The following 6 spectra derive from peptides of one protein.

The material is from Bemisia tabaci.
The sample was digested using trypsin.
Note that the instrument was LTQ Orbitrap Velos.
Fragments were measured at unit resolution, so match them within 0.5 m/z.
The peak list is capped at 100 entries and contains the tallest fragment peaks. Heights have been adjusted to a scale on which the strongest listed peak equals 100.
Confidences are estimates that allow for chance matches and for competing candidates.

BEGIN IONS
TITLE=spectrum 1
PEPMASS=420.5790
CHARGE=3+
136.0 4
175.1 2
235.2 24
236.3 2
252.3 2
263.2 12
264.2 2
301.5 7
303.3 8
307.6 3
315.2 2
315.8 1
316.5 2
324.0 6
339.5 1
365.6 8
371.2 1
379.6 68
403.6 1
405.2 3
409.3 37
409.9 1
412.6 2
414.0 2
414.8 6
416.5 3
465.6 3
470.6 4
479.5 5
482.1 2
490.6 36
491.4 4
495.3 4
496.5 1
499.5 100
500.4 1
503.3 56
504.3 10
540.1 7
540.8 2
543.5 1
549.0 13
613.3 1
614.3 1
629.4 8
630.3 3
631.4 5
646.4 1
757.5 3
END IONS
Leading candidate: YVRPIQSLQR
Assignment confidence: very strong, 99%
Matched peaks: y1 = 175.1; y2 = 303.3; y4 = 503.3; y4²⁺ = 252.3; y5 = 631.4; y8²⁺ = 499.5; y9²⁺ = 549.0; b2 = 263.2; b5 = 629.4; b6 = 757.5; b6²⁺ = 379.6; b8²⁺ = 479.5; y8-H2O²⁺ = 490.6; a2 = 235.2; y4 M+1 = 504.3; b5 M+1 = 630.3

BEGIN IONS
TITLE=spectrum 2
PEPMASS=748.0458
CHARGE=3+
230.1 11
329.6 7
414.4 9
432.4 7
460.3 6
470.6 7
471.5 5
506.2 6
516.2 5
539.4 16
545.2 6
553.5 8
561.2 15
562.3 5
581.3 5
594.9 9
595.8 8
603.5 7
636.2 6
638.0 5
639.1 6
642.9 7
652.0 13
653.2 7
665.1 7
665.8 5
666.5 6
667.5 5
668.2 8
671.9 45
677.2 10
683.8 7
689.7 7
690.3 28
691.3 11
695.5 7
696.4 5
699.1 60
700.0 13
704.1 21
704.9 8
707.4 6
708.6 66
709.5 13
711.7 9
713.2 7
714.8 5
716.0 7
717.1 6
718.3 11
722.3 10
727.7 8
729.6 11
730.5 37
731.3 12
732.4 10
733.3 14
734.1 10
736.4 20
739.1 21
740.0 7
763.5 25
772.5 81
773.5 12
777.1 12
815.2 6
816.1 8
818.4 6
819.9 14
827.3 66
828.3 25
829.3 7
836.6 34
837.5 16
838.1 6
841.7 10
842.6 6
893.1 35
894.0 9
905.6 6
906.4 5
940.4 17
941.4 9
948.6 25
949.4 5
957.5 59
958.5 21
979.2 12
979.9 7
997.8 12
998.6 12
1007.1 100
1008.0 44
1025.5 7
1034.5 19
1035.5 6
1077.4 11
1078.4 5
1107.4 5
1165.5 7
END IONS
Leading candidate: TQVELKHTVEHLHEEQER
Assignment confidence: very strong, 99%
Matched peaks: y4 = 561.2; y5 = 690.3; y6 = 827.3; y6²⁺ = 414.4; y7 = 940.4; y7²⁺ = 470.6; y8 = 1077.4; y8²⁺ = 539.4; y11²⁺ = 704.1; y12²⁺ = 772.5; y13²⁺ = 836.6; y14²⁺ = 893.1; y15²⁺ = 957.5; y16²⁺ = 1007.1; y16³⁺ = 671.9; b2 = 230.1; b10 = 1165.5; b11²⁺ = 652.0; b12²⁺ = 708.6; b13²⁺ = 777.1; b14²⁺ = 841.7; b17²⁺ = 1034.5; b7-H2O = 818.4; y4 M+1 = 562.3; y5 M+1 = 691.3; y6 M+1 = 828.3; y7 M+1 = 941.4; y8 M+1 = 1078.4

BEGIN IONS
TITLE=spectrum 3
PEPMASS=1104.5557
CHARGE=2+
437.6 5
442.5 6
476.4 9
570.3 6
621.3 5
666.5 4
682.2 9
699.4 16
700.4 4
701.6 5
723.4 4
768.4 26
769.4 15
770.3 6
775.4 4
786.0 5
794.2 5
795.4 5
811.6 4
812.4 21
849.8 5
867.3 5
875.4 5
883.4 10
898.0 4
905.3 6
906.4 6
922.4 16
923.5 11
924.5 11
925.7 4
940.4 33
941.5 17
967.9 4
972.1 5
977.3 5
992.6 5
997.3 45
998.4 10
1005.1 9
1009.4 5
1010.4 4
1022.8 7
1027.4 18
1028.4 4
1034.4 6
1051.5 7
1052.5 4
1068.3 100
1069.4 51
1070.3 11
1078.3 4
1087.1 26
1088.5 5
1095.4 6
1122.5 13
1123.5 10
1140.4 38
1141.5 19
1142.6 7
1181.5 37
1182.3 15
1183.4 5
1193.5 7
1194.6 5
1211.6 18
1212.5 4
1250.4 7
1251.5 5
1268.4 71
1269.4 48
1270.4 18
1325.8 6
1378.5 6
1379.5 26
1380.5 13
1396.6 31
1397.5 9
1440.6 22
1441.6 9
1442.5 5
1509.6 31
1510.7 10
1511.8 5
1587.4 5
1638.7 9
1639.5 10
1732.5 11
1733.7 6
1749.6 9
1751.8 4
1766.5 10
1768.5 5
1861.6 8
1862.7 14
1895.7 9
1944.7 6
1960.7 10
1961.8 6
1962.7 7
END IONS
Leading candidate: AKLEQELQSIANDYEEVTK
Assignment confidence: very strong, 99%
Matched peaks: y4 = 476.4; y6 = 768.4; y7 = 883.4; y8 = 997.3; y9 = 1068.3; y10 = 1181.5; y11 = 1268.4; y12 = 1396.6; y13 = 1509.6; y14 = 1638.7; y15 = 1766.5; y16 = 1895.7; y17²⁺ = 1005.1; b5 = 570.3; b6 = 699.4; b7 = 812.4; b8 = 940.4; b9 = 1027.4; b10 = 1140.4; b11 = 1211.6; b12 = 1325.8; b13 = 1440.6; b15 = 1732.5; b16 = 1861.6; b17 = 1960.7; y9-NH3 = 1051.5; y11-H2O = 1250.4; y12-H2O = 1378.5; y12-NH3 = 1379.5; y15-NH3 = 1749.6; b6-NH3 = 682.2; b7-H2O = 794.2; b7-NH3 = 795.4; b8-H2O = 922.4; b9-H2O = 1009.4; b10-H2O = 1122.5; b11-H2O = 1193.5; parent-H2O²⁺ = 1095.4; b6 M+1 = 700.4; y6 M+1 = 769.4; b8 M+1 = 941.5; y8 M+1 = 998.4; b9 M+1 = 1028.4; y9-NH3 M+1 = 1052.5; y9 M+1 = 1069.4; b10 M+1 = 1141.5; y10 M+1 = 1182.3; b11 M+1 = 1212.5; y11 M+1 = 1269.4; y12-NH3 M+1 = 1380.5; y12 M+1 = 1397.5; b13 M+1 = 1441.6; y13 M+1 = 1510.7; y14 M+1 = 1639.5; b15 M+1 = 1733.7; b17 M+1 = 1961.8

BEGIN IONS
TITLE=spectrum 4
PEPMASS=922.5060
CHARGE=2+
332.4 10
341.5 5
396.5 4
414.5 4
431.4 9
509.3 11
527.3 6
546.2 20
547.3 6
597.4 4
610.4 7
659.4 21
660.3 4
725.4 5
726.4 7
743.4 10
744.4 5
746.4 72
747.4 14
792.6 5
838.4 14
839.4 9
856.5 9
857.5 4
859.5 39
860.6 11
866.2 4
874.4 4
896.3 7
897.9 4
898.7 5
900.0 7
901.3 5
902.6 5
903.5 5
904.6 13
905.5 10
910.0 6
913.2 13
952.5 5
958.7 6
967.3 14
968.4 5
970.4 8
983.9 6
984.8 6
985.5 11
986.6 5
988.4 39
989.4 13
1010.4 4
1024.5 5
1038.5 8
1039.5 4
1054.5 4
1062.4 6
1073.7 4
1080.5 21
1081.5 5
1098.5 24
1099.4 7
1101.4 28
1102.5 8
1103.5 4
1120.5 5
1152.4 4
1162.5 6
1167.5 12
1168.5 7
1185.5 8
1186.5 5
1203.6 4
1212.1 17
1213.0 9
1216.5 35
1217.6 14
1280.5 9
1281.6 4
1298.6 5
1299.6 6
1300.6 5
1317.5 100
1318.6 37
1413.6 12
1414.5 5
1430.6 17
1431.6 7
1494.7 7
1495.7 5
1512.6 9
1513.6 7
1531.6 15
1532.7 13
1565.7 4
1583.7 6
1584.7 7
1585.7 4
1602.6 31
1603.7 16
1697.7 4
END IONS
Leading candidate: LQATITDLELSLDVANK
Assignment confidence: very strong, 99%
Matched peaks: y4 = 431.4; y5 = 546.2; y7 = 746.4; y8 = 859.5; y9 = 988.4; y10 = 1101.4; y11 = 1216.5; y12 = 1317.5; y13 = 1430.6; y14 = 1531.6; y15 = 1602.6; b5 = 527.3; b7 = 743.4; b8 = 856.5; b9 = 985.5; b10 = 1098.5; b11 = 1185.5; b12 = 1298.6; b13 = 1413.6; b14 = 1512.6; b15 = 1583.7; b16 = 1697.7; y9-H2O = 970.4; y12-H2O = 1299.6; b5-H2O = 509.3; b7-NH3 = 726.4; b8-H2O = 838.4; b9-H2O = 967.3; b10-H2O = 1080.5; b11-H2O = 1167.5; b12-H2O = 1280.5; b14-H2O = 1494.7; b15-H2O = 1565.7; y6 or y12²⁺ = 659.4; parent-H2O²⁺ = 913.2; y5 M+1 = 547.3; b7 M+1 = 744.4; y7 M+1 = 747.4; b8 M+1 = 857.5; y8 M+1 = 860.6; b9 M+1 = 986.6; y9 M+1 = 989.4; b10 M+1 = 1099.4; y10 M+1 = 1102.5; b11 M+1 = 1186.5; y11 M+1 = 1217.6; y12 M+1 = 1318.6; b13 M+1 = 1414.5; y13 M+1 = 1431.6; y14 M+1 = 1532.7; y15 M+1 = 1603.7

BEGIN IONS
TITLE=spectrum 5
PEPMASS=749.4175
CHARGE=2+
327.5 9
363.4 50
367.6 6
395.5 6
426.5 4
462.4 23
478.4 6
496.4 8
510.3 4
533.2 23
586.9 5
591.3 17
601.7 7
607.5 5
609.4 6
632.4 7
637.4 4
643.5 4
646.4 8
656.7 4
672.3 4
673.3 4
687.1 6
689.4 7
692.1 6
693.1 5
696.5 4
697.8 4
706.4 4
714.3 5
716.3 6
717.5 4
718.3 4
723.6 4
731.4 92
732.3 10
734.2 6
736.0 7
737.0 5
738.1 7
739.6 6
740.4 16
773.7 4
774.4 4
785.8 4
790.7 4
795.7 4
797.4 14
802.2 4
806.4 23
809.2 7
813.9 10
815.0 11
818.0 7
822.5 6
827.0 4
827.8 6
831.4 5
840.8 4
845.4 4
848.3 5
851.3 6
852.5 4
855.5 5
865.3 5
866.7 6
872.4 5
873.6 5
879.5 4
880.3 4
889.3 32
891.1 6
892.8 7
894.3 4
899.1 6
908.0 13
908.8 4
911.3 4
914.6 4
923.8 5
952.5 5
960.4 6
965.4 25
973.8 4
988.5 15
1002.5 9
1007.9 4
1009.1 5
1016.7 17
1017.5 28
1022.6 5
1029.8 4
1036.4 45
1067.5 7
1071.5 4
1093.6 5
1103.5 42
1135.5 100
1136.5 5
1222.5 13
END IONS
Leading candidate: [Gln->pyro-Glu]-QLAVTLDQLAVSTR
Assignment confidence: very strong, 99%
Matched peaks: y4 = 462.4; y5 = 533.2; y6 = 646.4; y7 = 774.4; y8 = 889.3; y9 = 1002.5; y10 = 1103.5; b9 = 965.4; b10 = 1036.4; b11 = 1135.5; b12 = 1222.5; b6-H2O = 591.3; b7-H2O = 706.4; parent-H2O²⁺ = 740.4; b11 M+1 = 1136.5

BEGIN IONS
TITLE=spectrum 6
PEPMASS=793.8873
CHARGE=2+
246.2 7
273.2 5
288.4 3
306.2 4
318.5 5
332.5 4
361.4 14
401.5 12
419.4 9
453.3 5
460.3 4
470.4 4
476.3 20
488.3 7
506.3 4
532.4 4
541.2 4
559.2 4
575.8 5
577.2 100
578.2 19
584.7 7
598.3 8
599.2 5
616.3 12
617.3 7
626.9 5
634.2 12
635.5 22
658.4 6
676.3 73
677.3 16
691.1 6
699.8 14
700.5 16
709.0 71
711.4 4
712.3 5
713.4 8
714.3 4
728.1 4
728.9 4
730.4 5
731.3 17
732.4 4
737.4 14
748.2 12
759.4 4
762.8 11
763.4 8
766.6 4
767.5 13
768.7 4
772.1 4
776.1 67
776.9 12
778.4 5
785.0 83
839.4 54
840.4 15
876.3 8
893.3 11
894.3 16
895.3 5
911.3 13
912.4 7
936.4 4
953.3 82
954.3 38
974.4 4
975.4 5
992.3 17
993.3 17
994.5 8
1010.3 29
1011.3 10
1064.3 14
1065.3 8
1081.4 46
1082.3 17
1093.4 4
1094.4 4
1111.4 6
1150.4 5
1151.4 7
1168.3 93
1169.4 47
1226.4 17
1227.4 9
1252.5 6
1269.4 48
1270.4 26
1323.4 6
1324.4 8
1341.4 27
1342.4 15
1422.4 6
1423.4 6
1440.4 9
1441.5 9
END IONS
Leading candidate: LGFTSQNYVTDDVK
Assignment confidence: very strong, 99%
Matched peaks: y2 = 246.2; y4 = 476.3; y5 = 577.2; y6 = 676.3; y7 = 839.4; y8 = 953.3; y9 = 1081.4; y9²⁺ = 541.2; y10 = 1168.3; y10²⁺ = 584.7; y11 = 1269.4; y11²⁺ = 635.5; y12²⁺ = 709.0; y13²⁺ = 737.4; b5 = 506.3; b6 = 634.2; b7 = 748.2; b8 = 911.3; b9 = 1010.3; b10 = 1111.4; b11 = 1226.4; b12 = 1341.4; b13 = 1440.4; y5-H2O = 559.2; y8-NH3 = 936.4; y9-NH3 = 1064.3; y10-H2O = 1150.4; y10-NH3 = 1151.4; y11-NH3 = 1252.5; b5-H2O = 488.3; b6-H2O = 616.3; b7-NH3 = 731.3; b8-H2O = 893.3; b8-NH3 = 894.3; b9-H2O = 992.3; b9-NH3 = 993.3; b10-H2O = 1093.4; b10-NH3 = 1094.4; b12-H2O = 1323.4; b12-NH3 = 1324.4; b13-H2O = 1422.4; parent-H2O²⁺ = 785.0; y5 M+1 = 578.2; y6 M+1 = 677.3; b7-NH3 M+1 = 732.4; y7 M+1 = 840.4; b8-NH3 M+1 = 895.3; b8 M+1 = 912.4; y8 M+1 = 954.3; b9-NH3 M+1 = 994.5; b9 M+1 = 1011.3; y9-NH3 M+1 = 1065.3; y9 M+1 = 1082.3; y10 M+1 = 1169.4; b11 M+1 = 1227.4; y11 M+1 = 1270.4; b12 M+1 = 1342.4; b13 M+1 = 1441.5

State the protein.
Myosin tail domain-containing protein (BEMITA_LOCUS10627, A0A9P0ADE7).

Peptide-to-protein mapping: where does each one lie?
LGFTSQNYVTDDVK (226-239), YVRPIQSLQR (240-249), LQATITDLELSLDVANK (298-314), QLAVTLDQLAVSTR (343-356), AKLEQELQSIANDYEEVTK (408-426), TQVELKHTVEHLHEEQER (438-455).

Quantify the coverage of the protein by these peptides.
Of 632 residues, they cover 92 (15%).